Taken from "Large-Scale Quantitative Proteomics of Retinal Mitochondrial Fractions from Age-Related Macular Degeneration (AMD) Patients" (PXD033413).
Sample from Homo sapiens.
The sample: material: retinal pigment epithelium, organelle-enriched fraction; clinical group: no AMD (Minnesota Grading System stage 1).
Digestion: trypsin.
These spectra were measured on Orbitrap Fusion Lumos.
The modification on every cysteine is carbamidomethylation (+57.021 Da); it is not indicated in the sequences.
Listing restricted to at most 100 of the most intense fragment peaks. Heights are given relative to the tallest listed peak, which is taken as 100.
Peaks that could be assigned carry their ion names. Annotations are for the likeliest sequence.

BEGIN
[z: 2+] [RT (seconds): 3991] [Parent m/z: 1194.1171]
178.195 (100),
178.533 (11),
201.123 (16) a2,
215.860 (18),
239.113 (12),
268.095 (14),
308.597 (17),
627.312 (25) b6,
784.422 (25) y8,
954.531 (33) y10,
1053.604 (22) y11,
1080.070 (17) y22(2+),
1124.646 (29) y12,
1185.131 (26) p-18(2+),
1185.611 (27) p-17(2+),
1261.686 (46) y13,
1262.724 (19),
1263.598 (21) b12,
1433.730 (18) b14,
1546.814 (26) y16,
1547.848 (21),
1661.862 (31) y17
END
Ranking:
1. EVAQQAVDADVHAVGISTLAAGHK - 90%
Modified residues: none
Precursor mass error: -1.9 ppm
Matched intensity: 63%
Backbone bonds with an ion: 9 of 23
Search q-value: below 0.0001
From protein: Methylmalonyl-CoA mutase, mitochondrial (MMUT, P22033)
Measured neutral mass: 2386.220 Da
Residues whose order the peaks leave open: E1-V2, A3-A6, A9-V11, G15-I16, S17-K24